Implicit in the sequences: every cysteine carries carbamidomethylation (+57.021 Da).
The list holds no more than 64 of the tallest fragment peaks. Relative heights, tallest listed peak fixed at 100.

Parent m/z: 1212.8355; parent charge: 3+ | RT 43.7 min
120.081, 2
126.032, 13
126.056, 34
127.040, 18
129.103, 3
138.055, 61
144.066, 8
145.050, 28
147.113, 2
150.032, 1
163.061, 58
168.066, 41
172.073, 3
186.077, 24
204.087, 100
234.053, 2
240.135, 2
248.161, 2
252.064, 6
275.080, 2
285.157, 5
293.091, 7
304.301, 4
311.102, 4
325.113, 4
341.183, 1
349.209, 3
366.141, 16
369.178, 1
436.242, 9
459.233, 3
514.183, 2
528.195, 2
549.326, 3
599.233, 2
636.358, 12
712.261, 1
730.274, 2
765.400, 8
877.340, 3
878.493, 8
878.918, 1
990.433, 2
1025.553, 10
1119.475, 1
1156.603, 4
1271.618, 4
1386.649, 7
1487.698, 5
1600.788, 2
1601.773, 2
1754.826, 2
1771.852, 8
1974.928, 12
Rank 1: GN[Glycan:HexNAc2Hex9]LTDDMFLESISTTK
Reliability: 0.90
Error: +4.4 ppm
Intensity explained: 66%
Observed mass: 3635.485 Da
Stretches of unproven order: G1-N2
Fragment ions:
120.081, 2 (immonium F)
126.032, 13 (n/a)
126.056, 34 (n/a)
127.040, 18 (n/a)
129.103, 3 (y1-18)
138.055, 61 (oxonium HexNAc fragment)
144.066, 8 (oxonium HexNAc fragment)
145.050, 28 (n/a)
147.113, 2 (y1)
150.032, 1 (n/a)
163.061, 58 (n/a)
168.066, 41 (oxonium HexNAc-2H2O)
172.073, 3 (b2)
186.077, 24 (oxonium HexNAc-H2O)
204.087, 100 (oxonium HexNAc)
234.053, 2 (n/a)
240.135, 2 (n/a)
248.161, 2 (y2)
252.064, 6 (n/a)
275.080, 2 (n/a)
285.157, 5 (b3)
293.091, 7 (n/a)
304.301, 4 (n/a)
311.102, 4 (n/a)
325.113, 4 (n/a)
341.183, 1 (n/a)
349.209, 3 (y3)
366.141, 16 (oxonium HexHexNAc)
369.178, 1 (b4-17)
436.242, 9 (y4)
459.233, 3 (n/a)
514.183, 2 (n/a)
528.195, 2 (oxonium Hex2HexNAc)
549.326, 3 (y5)
599.233, 2 (b6-17)
636.358, 12 (y6)
712.261, 1 (n/a)
730.274, 2 (b7-17)
765.400, 8 (y7)
877.340, 3 (b8-17)
878.493, 8 (y8)
878.918, 1 (n/a)
990.433, 2 (b9-17)
1025.553, 10 (y9)
1119.475, 1 (b10-17)
1156.603, 4 (y10)
1271.618, 4 (y11)
1386.649, 7 (y12)
1487.698, 5 (y13)
1600.788, 2 (y14)
1601.773, 2 (n/a)
1754.826, 2 (n/a)
1771.852, 8 (Y0)
1974.928, 12 (Y1)

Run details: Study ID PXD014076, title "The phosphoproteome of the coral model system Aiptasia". The sample was sourced from Exaiptasia diaphana. Experimental condition: material: whole anemones; extract: TiO2 phosphopeptide enrichment after high pH fractionation. Protease for the digest: trypsin. Fragmentation was done with HCD.